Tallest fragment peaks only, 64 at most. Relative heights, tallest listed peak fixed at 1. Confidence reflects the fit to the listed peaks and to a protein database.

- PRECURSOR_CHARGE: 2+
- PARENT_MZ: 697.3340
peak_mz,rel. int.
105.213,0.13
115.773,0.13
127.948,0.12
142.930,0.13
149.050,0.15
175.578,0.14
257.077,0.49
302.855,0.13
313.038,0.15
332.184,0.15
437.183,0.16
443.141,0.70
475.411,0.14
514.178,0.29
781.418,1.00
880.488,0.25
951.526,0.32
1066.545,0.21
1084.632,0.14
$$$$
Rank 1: [+26.0157]-DDADAVSVTFTAR
Estimated probability: 40%
Assignments:
b2: 257.077
b4: 443.141
b5: 514.178
y7: 781.418
y8: 880.488
y9: 951.526
y10: 1066.545

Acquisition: The specimen is from Candidatus Nitrosocaldus cavascurensis. Experimental condition: material: cell membrane fraction; medium: freshwater medium with 1 mM ammonium chloride and 1 mM pyruvate; setting: bioreactor batch culture at 68 °C, pH 7.0; extract: n-dodecyl-beta-D-maltoside solubilized membrane proteins, blue-native PAGE gel bands. The enzyme used for digestion was trypsin. Instrument of acquisition: Q Exactive HF. Processing: isotope clusters collapsed and converted to charge 1; other peaks left as measured.